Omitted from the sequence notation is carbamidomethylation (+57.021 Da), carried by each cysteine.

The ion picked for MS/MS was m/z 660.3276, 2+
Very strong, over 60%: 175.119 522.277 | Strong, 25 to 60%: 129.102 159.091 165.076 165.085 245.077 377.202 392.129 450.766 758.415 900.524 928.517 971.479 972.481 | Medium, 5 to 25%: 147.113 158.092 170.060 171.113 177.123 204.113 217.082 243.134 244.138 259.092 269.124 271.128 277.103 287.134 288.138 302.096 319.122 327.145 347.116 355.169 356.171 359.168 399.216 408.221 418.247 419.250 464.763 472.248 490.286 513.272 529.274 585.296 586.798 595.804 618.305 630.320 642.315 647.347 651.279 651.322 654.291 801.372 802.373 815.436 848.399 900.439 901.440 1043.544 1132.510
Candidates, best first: {"SRDIGTKGLN(+0.98)EE": 0.99}
Mass error: +3.2 ppm | Explained intensity: 36% | Bonds covered: 10 of 11 | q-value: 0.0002 | Taxon: Homo sapiens
Assigned peaks:
b10++: 522.28
b7: 758.42
b9: 928.52
a9: 900.52
y3: 392.13
b10: 1043.54
b6: 630.32
y2-H2O: 259.09
b11++: 586.80
b3: 359.17
b4: 472.25
b8: 815.44
parent-H2O++: 651.32
b2: 244.14
b10-H2O++: 513.27
b9++: 464.76
b8++: 408.22
b5: 529.27
b8-H2O++: 399.22
y8: 848.40
y2: 277.10

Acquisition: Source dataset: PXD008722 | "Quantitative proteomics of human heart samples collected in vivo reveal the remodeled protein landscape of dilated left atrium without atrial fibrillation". The biological material was derived from Homo sapiens. Recorded for this sample: material: right atrium biopsy; clinical group: mitral valve regurgitation; fraction: 5. Digestion of the proteins employed trypsin. Spectra were recorded on Q Exactive using HCD fragmentation.